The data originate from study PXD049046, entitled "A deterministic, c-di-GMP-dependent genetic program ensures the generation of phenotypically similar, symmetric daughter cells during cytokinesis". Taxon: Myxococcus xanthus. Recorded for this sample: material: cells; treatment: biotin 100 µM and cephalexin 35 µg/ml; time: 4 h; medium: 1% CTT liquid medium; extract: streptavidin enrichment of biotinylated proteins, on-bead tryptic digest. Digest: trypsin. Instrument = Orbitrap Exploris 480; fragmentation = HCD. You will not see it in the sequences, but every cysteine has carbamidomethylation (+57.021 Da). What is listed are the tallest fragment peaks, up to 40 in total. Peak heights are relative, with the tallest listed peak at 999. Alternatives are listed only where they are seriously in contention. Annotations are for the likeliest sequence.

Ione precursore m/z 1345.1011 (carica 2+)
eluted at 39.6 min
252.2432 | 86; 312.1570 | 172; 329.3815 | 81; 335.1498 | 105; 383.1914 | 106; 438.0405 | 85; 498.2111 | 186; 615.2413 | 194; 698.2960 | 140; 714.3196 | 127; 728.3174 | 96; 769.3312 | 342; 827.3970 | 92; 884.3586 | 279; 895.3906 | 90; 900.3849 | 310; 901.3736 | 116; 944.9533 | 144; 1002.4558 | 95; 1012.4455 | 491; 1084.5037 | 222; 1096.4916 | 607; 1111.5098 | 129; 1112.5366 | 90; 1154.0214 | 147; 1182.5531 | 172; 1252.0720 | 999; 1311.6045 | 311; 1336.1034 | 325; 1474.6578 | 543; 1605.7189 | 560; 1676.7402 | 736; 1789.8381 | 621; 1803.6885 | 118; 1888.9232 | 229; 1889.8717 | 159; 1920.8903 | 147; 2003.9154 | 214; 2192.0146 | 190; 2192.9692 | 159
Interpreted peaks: {"y_2 +CR": 335.15, "y_5 +AEY": 698.30, "y_6 +A": 769.33, "y_7 +D": 884.36, "y_8 +K": 1012.45, "y_9 +V": 1111.51, "y_10 +A": 1182.55, "y_11 +E": 1311.60, "y_12 +Y": 1474.66, "y_13 +M": 1605.72, "y_14 +A": 1676.74, "y_15 +L": 1789.84, "y_16 +V": 1888.92, "y_16++": 944.95, "y_17 +D": 2003.92, "y_17++": 1002.46, "y_20++ +DGM": 1154.02, "y_22++ +PV": 1252.07, "b_4": 383.19, "b_5 +D": 498.21, "b_9": 900.38, "b_11 +LA": 1084.50, "b_18": 1920.89, "b_21 +AAE": 2192.01, "b_21++": 1096.49, "p-H2O++": 1336.10, "internal-PVD": 312.16, "internal-PVDGMD": 615.24}
Hits:
1. GEPVDGMDVLAMYEAVKDAAEYCR	secure
Modified residues: only the fixed ones | Formula: C114H177N29O40S3 | Calculated mass: 2688.1870 Da | Explained intensity: 87% | Source protein: Pyruvate dehydrogenase E1 component subunit alpha (pdhA, A0AAE6FZ56) | Taxon: Myxococcus xanthus | Residues the ladder does not order: G1-E2, P3-V4, G6-M7, A20-E21, C23-R24